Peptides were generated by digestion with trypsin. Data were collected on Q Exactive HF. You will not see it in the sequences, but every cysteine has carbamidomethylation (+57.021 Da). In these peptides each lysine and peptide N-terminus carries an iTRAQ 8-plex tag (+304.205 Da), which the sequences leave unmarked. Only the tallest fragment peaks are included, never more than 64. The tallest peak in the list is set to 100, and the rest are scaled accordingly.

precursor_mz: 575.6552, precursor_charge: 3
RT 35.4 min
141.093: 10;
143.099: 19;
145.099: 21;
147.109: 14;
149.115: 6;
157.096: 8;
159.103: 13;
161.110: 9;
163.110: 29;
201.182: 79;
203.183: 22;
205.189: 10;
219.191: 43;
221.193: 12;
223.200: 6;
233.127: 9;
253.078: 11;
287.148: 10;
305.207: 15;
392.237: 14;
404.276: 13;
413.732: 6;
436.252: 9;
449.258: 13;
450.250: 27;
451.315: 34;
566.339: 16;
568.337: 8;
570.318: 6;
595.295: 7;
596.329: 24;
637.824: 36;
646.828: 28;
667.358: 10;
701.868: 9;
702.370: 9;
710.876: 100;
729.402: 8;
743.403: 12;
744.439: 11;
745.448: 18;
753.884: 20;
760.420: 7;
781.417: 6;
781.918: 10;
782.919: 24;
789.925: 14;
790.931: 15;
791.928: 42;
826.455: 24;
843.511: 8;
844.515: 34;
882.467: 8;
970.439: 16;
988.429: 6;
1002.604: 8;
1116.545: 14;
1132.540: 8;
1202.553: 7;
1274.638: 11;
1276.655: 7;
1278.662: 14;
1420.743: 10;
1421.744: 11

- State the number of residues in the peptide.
  Length: 9 residues.

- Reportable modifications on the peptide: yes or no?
  No modification to report.

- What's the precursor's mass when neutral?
  Evaluating 3 × (m/z − 1.00728) gives 1723.944 Da.

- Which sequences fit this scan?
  {"SGFFRPYDK": "confident"}

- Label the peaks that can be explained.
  {"b8++": 637.82, "y1": 451.32, "b5++": 450.25, "y4": 826.46, "b3": 596.33, "y2": 566.34, "b1": 392.24, "b2": 449.26, "b4": 743.40, "b8": 1274.64, "y8++": 667.36, "a3": 568.34, "y3": 729.40, "b5-NH3": 882.47, "y4++": 413.73}

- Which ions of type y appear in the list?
  y1, y2, y3, y4 and y8.